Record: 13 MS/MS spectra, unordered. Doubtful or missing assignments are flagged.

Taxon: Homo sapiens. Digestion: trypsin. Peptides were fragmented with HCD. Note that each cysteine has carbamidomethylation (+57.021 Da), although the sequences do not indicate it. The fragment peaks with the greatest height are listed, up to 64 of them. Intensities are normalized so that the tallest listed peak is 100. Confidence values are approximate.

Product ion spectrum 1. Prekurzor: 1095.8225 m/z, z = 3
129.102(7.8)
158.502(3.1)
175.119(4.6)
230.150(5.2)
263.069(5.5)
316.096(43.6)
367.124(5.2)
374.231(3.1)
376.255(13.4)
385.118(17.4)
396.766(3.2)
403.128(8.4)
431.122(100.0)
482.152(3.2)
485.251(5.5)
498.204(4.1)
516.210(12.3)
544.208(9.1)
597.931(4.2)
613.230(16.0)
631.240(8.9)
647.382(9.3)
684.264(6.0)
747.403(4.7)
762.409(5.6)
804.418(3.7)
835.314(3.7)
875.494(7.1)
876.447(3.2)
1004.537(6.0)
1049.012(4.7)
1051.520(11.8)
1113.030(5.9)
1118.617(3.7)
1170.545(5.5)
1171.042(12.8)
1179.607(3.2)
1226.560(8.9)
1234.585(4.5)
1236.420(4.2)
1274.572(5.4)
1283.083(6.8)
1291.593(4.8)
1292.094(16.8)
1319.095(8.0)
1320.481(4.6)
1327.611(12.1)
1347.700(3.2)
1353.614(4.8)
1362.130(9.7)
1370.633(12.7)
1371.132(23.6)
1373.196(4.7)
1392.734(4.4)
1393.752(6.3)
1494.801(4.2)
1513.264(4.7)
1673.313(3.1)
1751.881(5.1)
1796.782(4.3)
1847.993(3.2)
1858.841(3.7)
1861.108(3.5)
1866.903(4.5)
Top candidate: QGMDLSANQDEETDQ(+0.98)ETFQLEIDRDTKK
Match probability: 70%
Other candidates: QGMDLSANQDEETDQETFQ(+0.98)LEIDRDTKK [10%]; QGMDLSAN(+0.98)QDEETDQETFQLEIDRDTKK [5%]
Too few site-determining ions to place the modification firmly.
Protein: Fascin (FSCN1, Q16658) | Residues: 277-304 | Species: Homo sapiens
Peaks accounted for (top candidate):
1371.132,y23++
1292.094,y21++
376.255,y3
1171.042,y19++
1327.611,y22++
1362.130,y23-H2O++
647.382,y5
1226.560,y20-NH3++
1319.095,y22-NH3++
129.102,y1-H2O
875.494,y7
1283.083,y21-H2O++
1004.537,y8
762.409,y6
1751.881,y14
747.403,y12++
1049.012,y17++
1866.903,y15
1392.734,y11
876.447,y14++

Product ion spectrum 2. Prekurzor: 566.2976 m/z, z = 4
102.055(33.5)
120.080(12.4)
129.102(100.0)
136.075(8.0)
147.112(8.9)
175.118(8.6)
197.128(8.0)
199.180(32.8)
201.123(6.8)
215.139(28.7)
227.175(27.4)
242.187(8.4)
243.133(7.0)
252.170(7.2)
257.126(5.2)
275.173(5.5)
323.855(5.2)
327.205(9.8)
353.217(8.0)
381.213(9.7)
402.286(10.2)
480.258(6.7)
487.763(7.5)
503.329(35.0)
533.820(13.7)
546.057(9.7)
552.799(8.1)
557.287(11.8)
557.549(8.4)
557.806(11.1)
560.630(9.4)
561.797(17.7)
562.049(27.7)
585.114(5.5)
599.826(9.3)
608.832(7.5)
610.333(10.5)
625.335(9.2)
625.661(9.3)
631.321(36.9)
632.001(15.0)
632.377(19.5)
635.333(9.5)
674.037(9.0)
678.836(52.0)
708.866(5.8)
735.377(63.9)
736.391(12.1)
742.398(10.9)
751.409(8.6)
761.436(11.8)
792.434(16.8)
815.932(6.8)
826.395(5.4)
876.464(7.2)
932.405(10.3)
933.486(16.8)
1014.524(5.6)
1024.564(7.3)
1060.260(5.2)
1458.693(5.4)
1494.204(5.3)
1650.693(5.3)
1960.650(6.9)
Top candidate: ELKPTKPM(+15.99)QFLGDEETVRK
Match probability: 90%
Modified residues: oxidation on M8 | Elemental formula: C99H164N26O32S | Protein: Phosphoglycerate mutase 2 (PGAM2, P15259) | Residues: 223-241 | Species: Homo sapiens
Peaks accounted for:
129.102,y1-H2O
631.321,y16+++
503.329,y4
102.055,a1
215.139,a2
562.049,precursor-NH3++++
632.377,y5
561.797,precursor-H2O++++
933.486,y8
120.080,imm(F)
742.398,b13-H2O++
402.286,y3
327.205,int KPT
381.213,y6++
599.826,b10-H2O++
674.037,y17+++
147.112,y1
353.217,b3-H2O
608.832,b10++
252.170,y4++
243.133,b2

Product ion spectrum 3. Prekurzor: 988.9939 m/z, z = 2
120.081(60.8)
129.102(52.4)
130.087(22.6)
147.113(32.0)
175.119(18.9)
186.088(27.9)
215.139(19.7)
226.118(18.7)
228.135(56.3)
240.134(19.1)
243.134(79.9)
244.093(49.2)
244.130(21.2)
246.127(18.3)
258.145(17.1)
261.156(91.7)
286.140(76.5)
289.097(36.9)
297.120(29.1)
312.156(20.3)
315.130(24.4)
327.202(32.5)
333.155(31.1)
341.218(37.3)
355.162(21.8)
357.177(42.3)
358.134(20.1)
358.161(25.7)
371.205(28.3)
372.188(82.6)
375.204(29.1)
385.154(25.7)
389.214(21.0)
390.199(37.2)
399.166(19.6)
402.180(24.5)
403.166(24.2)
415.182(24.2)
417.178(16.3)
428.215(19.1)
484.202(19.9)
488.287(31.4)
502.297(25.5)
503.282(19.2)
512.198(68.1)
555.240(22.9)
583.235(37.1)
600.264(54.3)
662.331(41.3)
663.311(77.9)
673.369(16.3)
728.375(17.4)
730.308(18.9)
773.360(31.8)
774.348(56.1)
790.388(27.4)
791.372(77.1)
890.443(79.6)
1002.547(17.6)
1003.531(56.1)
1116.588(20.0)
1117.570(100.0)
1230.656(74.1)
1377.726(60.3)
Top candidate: GDLENAFLNLVQ(+0.98)CIQNK
Match probability: 60%
Other candidates: GDLENAFLNLVQCIQ(+0.98)NK [35%]
Too few site-determining ions to place the modification firmly.
Protein: Annexin A2 (ANXA2, P07355) | Residues: 250-266 | Species: Homo sapiens
Peaks accounted for (top candidate):
1117.570,y9
261.156,y2
372.188,y3-NH3
243.134,int LE
890.443,y7
791.372,y6
286.140,b3
1230.656,y10
512.198,b5-NH3
120.081,imm(F)
1377.726,y11
228.135,int LN
774.348,y6-NH3
1003.531,y8
600.264,b6
129.102,y1-H2O
244.093,int EN
357.177,int LEN
662.331,y5
341.218,int LNL
583.235,b6-NH3
327.202,int NLV
147.113,y1
488.287,int FLNL
333.155,int NAF
297.120,int ENA-H2O
375.204,int FLN
371.205,y3-H2O
186.088,int NA
358.161,int DLE
502.297,y4
402.180,int CIQ
315.130,int ENA
403.166,int Q(+0.98)CI
415.182,b4
130.087,y1-NH3
244.130,y2-NH3
389.214,y3
215.139,int LE-CO
428.215,int LENA
730.308,b7-NH3
258.145,a3

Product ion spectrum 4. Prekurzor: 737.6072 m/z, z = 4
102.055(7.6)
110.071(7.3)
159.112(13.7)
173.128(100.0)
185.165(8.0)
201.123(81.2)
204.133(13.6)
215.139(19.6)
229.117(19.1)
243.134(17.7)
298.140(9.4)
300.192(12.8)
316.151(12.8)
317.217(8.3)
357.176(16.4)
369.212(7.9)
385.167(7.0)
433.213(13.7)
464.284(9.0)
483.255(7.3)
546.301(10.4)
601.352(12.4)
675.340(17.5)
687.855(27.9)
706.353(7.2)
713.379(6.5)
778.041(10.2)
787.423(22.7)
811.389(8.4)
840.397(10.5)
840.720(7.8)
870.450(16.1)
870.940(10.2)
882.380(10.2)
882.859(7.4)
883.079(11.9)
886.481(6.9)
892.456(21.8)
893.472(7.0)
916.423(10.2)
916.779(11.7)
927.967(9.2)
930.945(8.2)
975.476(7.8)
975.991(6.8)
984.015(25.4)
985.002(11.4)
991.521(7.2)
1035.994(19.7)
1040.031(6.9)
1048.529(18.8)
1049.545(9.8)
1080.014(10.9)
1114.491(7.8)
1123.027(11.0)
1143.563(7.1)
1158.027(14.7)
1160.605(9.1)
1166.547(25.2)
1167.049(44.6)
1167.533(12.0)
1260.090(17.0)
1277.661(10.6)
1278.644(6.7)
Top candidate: SLVESVSSSPNKESNEEEQVWHFLGK via the M+1 peak
Match probability: 90%
Modified residues: none | Elemental formula: C128H196N34O46 | Protein: Inorganic pyrophosphatase 2, mitochondrial (PPA2, Q9H2U2) | Residues: 309-334 | Species: Homo sapiens
Peaks accounted for:
173.128,a2
201.123,b2
1167.049,y20++ isotope
1166.547,y20++
787.423,y6
1035.994,y17++
357.176,int EQV
1158.027,y20-NH3++
159.112,y3++
204.133,y2
316.151,int VES
300.192,b3
601.352,y5
883.079,y23+++
1123.027,y19++
778.041,y20+++
298.140,int VES-H2O
464.284,y4
317.217,y3
102.055,imm(E)
110.071,imm(H)
886.481,y7

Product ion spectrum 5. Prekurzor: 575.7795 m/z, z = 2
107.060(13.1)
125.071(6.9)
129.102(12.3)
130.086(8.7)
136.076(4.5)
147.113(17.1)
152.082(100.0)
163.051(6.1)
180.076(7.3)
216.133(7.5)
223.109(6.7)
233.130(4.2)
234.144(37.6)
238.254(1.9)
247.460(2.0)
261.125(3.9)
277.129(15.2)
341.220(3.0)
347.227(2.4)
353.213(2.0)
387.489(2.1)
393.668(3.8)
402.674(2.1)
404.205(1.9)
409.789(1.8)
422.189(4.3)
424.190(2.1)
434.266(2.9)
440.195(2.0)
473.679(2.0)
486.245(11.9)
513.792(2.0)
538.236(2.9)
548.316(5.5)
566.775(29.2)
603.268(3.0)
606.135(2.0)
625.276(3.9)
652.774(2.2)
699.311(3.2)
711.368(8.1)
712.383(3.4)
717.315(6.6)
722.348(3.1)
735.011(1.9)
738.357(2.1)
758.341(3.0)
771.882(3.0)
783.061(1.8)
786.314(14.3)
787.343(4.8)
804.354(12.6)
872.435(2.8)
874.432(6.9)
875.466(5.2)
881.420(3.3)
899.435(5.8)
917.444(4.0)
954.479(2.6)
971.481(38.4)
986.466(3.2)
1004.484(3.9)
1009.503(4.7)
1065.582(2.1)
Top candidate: (+42.01)-HPYYNSISK
Match probability: 99%
Modified residues: acetylation on the N-terminus | Elemental formula: C53H75N13O16 | Protein: Phosphoglycerate mutase 2 (PGAM2, P15259) | Residues: 130-138 | Species: Homo sapiens
Peaks accounted for:
152.082,a1
971.481,y8
234.144,y2
566.775,precursor-H2O++
147.113,y1
277.129,b2
786.314,b6-H2O
129.102,y1-H2O
486.245,y8++
130.086,y1-NH3
711.368,y6
216.133,y2-H2O
180.076,b1
874.432,y7
136.076,imm(Y)
422.189,b3-H2O
233.130,int PY-CO
261.125,int PY
393.668,b6-H2O++
434.266,y4
347.227,y3
402.674,b6++
440.195,b3

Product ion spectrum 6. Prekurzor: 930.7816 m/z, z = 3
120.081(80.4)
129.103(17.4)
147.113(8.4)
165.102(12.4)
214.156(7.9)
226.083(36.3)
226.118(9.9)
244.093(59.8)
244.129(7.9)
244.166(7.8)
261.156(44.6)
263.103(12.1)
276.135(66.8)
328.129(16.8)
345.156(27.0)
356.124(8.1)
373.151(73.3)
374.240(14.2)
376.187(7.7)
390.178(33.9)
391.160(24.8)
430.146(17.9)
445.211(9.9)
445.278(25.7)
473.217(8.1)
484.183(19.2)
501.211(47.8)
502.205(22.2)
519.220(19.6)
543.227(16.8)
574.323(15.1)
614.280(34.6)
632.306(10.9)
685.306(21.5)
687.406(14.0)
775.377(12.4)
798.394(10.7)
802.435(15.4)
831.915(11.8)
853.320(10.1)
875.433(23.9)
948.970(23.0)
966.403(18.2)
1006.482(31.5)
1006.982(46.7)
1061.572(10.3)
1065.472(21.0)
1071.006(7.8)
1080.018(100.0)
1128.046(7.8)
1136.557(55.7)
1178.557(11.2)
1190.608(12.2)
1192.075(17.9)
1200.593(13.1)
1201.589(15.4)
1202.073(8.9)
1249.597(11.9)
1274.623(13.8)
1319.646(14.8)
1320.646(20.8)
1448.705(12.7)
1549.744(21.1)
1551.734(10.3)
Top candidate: ENFQIFDFSLTEEEMKDIEALNK
Match probability: 99%
Modified residues: none | Elemental formula: C124H188N28O43S | Protein: Aldo-keto reductase family 1 member D1 (AKR1D1, P51857) | Residues: 282-304 | Species: Homo sapiens
Peaks accounted for:
1080.018,y18++
120.081,imm(F)
373.151,b3-H2O
276.135,int FQ
244.093,b2
1136.557,y19++
501.211,b4-H2O
1006.982,y17++ isotope
261.156,y2
226.083,b2-H2O
390.178,int NFQ
1006.482,y17++
445.278,y4
391.160,b3
875.433,y15++
948.970,y16++
1549.744,y13
1320.646,y11 isotope
519.220,b4
1192.075,y20-NH3++
129.103,y1-H2O
802.435,y7
574.323,y5
1319.646,y11
374.240,y3
687.406,y6
1200.593,y20++
1448.705,y12
775.377,y13++
1190.608,y10
263.103,int FD
831.915,y14++
632.306,b5
1061.572,y9
147.113,y1
244.129,y2-NH3
1071.006,y18-H2O++
1128.046,y19-NH3++
376.187,int IFD

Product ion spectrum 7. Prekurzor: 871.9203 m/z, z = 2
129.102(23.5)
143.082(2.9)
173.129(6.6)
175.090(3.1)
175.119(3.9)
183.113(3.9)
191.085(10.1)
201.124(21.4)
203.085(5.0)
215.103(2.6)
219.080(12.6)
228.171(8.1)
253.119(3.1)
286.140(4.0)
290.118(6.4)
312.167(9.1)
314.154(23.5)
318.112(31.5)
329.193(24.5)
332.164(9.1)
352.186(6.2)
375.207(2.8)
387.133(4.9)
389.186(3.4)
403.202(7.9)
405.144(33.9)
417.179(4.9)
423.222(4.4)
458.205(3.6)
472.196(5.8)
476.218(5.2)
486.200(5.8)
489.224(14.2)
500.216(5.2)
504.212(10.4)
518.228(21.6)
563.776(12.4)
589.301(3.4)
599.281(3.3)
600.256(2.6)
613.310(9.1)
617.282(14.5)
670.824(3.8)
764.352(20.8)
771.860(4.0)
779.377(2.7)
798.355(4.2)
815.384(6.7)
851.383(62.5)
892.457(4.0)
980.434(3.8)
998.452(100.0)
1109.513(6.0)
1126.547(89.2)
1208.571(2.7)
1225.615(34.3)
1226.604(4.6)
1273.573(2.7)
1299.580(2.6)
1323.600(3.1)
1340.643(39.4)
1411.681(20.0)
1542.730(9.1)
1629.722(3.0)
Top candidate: ISMADVKFSFQCPGR
Match probability: 99%
Modified residues: only the fixed ones | Elemental formula: C76H119N21O22S2 | Protein: Scaffold protein ILK (ILK, Q13418) | Residues: 335-349 | Species: Homo sapiens
Peaks accounted for:
998.452,y8
851.383,y7
1340.643,y11
1225.615,y10
405.144,int SMAD
318.112,int MAD
329.193,y3
314.154,b3-H2O
518.228,b5
201.124,b2
764.352,y6
1411.681,y12
617.282,y5
489.224,y4
219.080,int SM
191.085,int SM-CO
613.310,y10++
332.164,b3
1542.730,y13
312.167,y3-NH3
228.171,int VK
403.202,b4
815.384,y14++
173.129,a2
290.118,int SMA
472.196,y4-NH3
500.216,b5-H2O
203.085,int MA
417.179,int MADV
286.140,int ADV
892.457,b8
771.860,y13++
175.119,y1
183.113,b2-H2O
980.434,y8-H2O
670.824,y11++
599.281,b6-H2O
175.090,int MA-CO
375.207,a4
600.256,y5-NH3
215.103,int DV

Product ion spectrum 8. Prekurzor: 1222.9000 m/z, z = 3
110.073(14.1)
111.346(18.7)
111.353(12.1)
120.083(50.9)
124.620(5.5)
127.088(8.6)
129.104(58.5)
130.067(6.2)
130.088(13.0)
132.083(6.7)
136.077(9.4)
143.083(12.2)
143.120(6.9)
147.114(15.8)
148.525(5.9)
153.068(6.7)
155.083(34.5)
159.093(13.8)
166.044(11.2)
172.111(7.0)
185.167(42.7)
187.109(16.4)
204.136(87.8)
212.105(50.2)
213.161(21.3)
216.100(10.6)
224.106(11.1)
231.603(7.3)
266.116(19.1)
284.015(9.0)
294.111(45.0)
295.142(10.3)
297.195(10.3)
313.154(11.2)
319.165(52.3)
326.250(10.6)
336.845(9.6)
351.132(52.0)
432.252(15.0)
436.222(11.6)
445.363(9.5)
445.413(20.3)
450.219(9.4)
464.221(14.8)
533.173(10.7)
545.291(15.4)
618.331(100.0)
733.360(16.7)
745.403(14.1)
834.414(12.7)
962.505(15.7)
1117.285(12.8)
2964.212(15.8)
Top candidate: HTGPGLLSMANSGPNTNGSQFFLTCDKTDWLDGK
Match probability: 60%
Peaks accounted for:
618.331,y5
204.136,y2
129.104,y1-H2O
319.165,y3
120.083,imm(F)
212.105,int PN
155.083,int GP
733.360,y6
187.109,y2-NH3
147.114,y1
962.505,y8
545.291,b6-H2O
432.252,y4
745.403,b8-H2O
110.073,imm(H)
159.093,imm(W)
130.088,y1-NH3
834.414,y7
313.154,int PNT
216.100,int NT
295.142,int PNT-H2O
450.219,b5
127.088,int GP-CO

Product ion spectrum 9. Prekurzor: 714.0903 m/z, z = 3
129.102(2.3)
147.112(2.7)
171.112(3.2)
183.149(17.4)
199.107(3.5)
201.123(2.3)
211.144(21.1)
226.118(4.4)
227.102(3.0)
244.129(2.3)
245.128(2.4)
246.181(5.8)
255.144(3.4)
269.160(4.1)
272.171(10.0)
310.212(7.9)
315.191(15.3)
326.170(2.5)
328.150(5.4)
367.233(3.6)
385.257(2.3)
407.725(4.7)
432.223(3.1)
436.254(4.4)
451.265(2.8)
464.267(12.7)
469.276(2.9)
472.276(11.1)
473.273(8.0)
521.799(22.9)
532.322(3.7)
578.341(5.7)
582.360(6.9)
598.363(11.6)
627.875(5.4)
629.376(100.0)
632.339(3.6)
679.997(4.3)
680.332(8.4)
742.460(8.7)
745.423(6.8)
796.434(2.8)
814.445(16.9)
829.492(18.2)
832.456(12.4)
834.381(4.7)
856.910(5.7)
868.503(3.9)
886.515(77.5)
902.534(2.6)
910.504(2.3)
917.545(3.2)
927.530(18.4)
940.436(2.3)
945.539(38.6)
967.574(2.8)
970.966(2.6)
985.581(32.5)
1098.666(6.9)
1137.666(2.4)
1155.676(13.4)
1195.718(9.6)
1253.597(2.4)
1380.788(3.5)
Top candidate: (+43.01)-YPKSLLSLPLVGSLPFLPR
Match probability: 99%
Modified residues: carbamylation on the N-terminus | Elemental formula: C103H166N24O25 | Protein: Steroid 17-alpha-hydroxylase/17,20 lyase (CYP17A1, P05093) | Residues: 27-45 | Species: Homo sapiens
Peaks accounted for:
629.376,y5
886.515,y8
945.539,b8
985.581,y9
521.799,b9++
211.144,int LP
927.530,b8-H2O
829.492,y7
183.149,int LP-CO
814.445,b7-H2O
315.191,y5++
1155.676,b10
464.267,b8-H2O++
832.456,b7
598.363,y11++
272.171,y2
1195.718,y11
742.460,y6
473.273,b8++
310.212,int PLV
1098.666,y10
745.423,b6
578.341,b10++
627.875,b11++
407.725,b7-H2O++
226.118,int VGS-H2O
868.503,y8-H2O
532.322,y4
367.233,int PLVG
632.339,b5
1380.788,b13-H2O
255.144,y2-NH3
917.545,a8
432.223,b3
967.574,y9-H2O
245.128,int PF
1137.666,b10-H2O
201.123,int SL
244.129,int VGS
385.257,y3

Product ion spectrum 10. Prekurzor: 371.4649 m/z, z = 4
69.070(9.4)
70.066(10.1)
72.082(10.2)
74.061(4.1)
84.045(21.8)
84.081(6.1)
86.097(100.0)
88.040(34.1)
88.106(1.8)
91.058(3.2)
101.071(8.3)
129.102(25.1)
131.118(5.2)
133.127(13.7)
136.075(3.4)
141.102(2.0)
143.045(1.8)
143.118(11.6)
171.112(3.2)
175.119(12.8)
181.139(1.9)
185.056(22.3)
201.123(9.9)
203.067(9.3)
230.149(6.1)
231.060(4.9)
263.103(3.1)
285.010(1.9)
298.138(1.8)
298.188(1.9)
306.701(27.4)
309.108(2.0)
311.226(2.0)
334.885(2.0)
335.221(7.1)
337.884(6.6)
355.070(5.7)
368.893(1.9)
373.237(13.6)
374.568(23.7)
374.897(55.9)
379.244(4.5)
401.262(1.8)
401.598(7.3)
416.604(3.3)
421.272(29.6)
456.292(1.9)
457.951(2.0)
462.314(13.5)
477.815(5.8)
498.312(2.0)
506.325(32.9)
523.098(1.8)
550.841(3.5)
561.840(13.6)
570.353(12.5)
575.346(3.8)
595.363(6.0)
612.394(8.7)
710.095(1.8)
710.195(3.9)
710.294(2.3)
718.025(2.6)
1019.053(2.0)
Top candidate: DN(+0.98)IQGITKPAIRR
Match probability: 99%
Modified residues: deamidation on N2 | Elemental formula: C63H111N21O20 | Protein: Histone H4 (H4C1, P62805) | Residues: 25-37 | Species: Homo sapiens
Peaks accounted for:
86.097,imm(L/I)
88.040,a1
506.325,y9++
421.272,y7++
306.701,y5++
84.045,imm(Q-NH3)
561.840,y10-NH3++
175.119,y1
570.353,y10++
143.118,int GI-CO
70.066,imm(P)
203.067,a2
612.394,y5
101.071,imm(Q)
337.884,y9+++
84.081,imm(K-NH3)
230.149,int TK
595.363,y5-NH3
477.815,y8++
231.060,b2
74.061,imm(T)
171.112,int GI
498.312,y4-NH3
298.188,y5-NH3++

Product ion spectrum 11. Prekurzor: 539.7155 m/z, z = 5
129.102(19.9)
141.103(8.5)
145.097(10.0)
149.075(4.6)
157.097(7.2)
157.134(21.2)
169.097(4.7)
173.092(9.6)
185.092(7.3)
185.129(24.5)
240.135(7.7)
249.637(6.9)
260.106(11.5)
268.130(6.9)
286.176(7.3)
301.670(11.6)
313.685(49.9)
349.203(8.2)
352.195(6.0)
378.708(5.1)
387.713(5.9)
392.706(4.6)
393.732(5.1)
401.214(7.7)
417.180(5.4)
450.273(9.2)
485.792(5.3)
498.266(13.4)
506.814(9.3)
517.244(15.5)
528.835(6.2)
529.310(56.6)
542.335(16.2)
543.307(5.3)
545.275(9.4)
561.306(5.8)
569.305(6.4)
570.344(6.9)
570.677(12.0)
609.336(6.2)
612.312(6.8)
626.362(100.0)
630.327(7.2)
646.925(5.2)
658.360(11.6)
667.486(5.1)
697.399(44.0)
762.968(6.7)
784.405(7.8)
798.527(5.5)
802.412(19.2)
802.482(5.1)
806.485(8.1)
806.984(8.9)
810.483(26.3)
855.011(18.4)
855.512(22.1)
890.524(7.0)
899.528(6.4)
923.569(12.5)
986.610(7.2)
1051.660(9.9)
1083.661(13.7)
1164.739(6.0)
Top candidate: MQKEITALAPSTMKIKIIAPPERK
Match probability: 99%
Modified residues: none | Elemental formula: C120H212N32O33S2
Peaks accounted for:
626.362,y5
529.310,y4
313.685,y5++
697.399,y6
810.483,y7
185.129,int AL
855.512,y15++ isotope
157.134,int AL-CO
129.102,y1-H2O
802.412,b7
855.011,y15++
517.244,b4
923.569,y8
570.677,y15+++ isotope
658.360,int PSTMKI
260.106,b2
145.097,int TA-CO
1051.660,y9
173.092,int TA
545.275,int PSTMK
806.984,y14++ isotope
141.103,int AP-CO
349.203,y6++
806.485,y14++
784.405,b7-H2O
185.092,int PS
286.176,int ITA
157.097,int PS-CO
630.327,b5
890.524,y16++
570.344,y15+++
612.312,b5-H2O
762.968,y13++
609.336,y5-NH3
1164.739,y10
417.180,int PSTM
646.925,y11++
169.097,int AP
392.706,b7-H2O++

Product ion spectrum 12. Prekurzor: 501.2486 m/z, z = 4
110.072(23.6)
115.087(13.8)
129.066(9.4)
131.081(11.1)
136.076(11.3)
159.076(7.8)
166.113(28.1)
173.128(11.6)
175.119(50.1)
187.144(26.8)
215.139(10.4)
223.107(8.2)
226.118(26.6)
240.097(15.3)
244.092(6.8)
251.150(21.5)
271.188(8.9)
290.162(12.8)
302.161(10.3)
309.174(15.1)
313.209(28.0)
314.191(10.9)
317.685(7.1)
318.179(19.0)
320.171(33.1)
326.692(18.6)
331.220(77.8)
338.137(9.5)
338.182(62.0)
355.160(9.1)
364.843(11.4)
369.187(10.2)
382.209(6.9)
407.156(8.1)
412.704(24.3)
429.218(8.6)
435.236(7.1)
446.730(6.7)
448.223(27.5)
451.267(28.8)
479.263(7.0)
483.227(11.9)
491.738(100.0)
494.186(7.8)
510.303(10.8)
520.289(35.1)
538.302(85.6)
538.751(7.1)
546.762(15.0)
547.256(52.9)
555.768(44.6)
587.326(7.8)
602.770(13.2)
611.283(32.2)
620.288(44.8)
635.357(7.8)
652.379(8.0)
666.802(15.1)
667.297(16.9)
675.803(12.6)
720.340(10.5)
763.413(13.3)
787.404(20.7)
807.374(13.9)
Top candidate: SLHLSPQEQSASYQDRR
Match probability: 99%
Modified residues: none | Elemental formula: C83H132N28O30 | Protein: Kinetochore-associated protein DSN1 homolog (DSN1, Q9H410) | Residues: 77-93 | Species: Homo sapiens
Peaks accounted for:
491.738,y8++
538.302,b5
331.220,y2
338.182,b3
547.256,y9-NH3++
175.119,y1
620.288,y10++
555.768,y9++
520.289,b5-H2O
320.171,b3-H2O
611.283,y10-H2O++
451.267,b4
166.113,y2++
313.209,y2-H2O
448.223,y7++
226.118,int PQ
412.704,y6++
110.072,imm(H)
251.150,int LH
318.179,b6++
309.174,b6-H2O++
546.762,y9-H2O++
807.374,y6-NH3
763.413,b7
675.803,y11-NH3++
483.227,y8-NH3++
173.128,a2
136.076,imm(Y)
131.081,int SA-CO
314.191,y2-NH3
510.303,a5
720.340,y5-NH3
369.187,y5++
355.160,int PQE
429.218,y3-NH3
407.156,int YQD
635.357,b6
159.076,int SA
494.186,int SYQD
435.236,int HLSP
382.209,b7++
244.092,int QD
446.730,b8++

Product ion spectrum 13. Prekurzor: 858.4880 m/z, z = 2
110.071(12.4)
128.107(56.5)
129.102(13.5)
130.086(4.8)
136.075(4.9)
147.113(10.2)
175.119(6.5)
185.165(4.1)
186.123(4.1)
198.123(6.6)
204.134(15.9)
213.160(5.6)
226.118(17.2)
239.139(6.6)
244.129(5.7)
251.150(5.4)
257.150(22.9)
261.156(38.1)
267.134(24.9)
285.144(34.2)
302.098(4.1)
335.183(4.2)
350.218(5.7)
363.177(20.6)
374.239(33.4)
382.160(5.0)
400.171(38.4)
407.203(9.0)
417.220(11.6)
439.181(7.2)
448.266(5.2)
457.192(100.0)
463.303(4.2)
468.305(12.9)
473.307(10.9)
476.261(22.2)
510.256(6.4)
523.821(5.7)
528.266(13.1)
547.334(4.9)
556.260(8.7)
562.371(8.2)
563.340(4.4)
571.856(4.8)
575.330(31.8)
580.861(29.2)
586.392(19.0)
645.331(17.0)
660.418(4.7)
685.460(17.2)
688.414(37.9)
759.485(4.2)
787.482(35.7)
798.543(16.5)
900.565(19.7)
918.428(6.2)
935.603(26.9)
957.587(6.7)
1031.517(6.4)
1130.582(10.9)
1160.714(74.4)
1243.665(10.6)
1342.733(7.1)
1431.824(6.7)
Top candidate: (+42.01)-IEDGVPQHLVLVLGGK
Match probability: 99%
Modified residues: acetylation on the N-terminus | Elemental formula: C78H130N20O23 | Protein: Collagen alpha-3(VI) chain (COL6A3, P12111) | Residues: 1536-1551 | Species: Homo sapiens
Peaks accounted for:
457.192,b4
1160.714,y11
128.107,a1
400.171,b3
261.156,y3
688.414,int PQHLVL
285.144,b2
374.239,y4
575.330,int PQHLV
580.861,y11++
935.603,y9
267.134,b2-H2O
257.150,a2
476.261,int PQHL
363.177,int PQH
586.392,y6
685.460,y7
226.118,int PQ
798.543,y8
204.134,y2
129.102,y1-H2O
528.266,a5
468.305,y9++
110.071,imm(H)
1130.582,b10
473.307,y5
1243.665,b11
147.113,y1
556.260,b5
439.181,b4-H2O
1342.733,b12
1431.824,y14
198.123,int PQ-CO
1031.517,b9
918.428,b8
350.218,int HLV
244.129,y3-NH3
523.821,y10-NH3++
213.160,int LV
251.150,int HL
382.160,b3-H2O
130.086,y1-NH3
463.303,int HLVL
186.123,y2-H2O
185.165,int LV-CO
302.098,int EDG